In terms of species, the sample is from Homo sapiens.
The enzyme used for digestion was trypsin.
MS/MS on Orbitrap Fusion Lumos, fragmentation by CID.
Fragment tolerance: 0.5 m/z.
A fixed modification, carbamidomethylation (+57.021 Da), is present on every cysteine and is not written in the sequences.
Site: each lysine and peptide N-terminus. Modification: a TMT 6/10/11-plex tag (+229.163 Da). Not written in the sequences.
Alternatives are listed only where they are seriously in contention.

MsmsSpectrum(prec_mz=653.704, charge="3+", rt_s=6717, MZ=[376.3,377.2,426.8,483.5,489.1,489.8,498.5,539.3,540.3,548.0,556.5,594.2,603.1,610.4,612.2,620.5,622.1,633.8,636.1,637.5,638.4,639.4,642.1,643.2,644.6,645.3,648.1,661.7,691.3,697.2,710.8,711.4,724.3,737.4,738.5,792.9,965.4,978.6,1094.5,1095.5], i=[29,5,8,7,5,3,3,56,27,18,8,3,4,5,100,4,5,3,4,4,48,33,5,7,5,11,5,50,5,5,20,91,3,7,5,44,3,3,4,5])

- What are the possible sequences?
  HNLEELEQVVYK - firm, 99%

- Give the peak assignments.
  376.3 -> y1; 377.2 -> y1+i; 426.8 -> b5²⁺; 483.5 -> b6²⁺; 539.3 -> y2; 548.0 -> b7²⁺; 594.2 -> b3; 612.2 -> b8²⁺; 620.5 -> y3-H2O; 638.4 -> y3; 661.7 -> b9²⁺; 710.8 -> b10²⁺; 737.4 -> y4; 792.9 -> b11²⁺; 965.4 -> b6; 1094.5 -> b7

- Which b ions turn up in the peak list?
  b3, b5, b6, b7, b8, b9, b10 and b11.

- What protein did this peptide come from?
  Antiviral innate immune response receptor RIG-I (RIGI, O95786), residues 444 to 455.

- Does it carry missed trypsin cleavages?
  None present.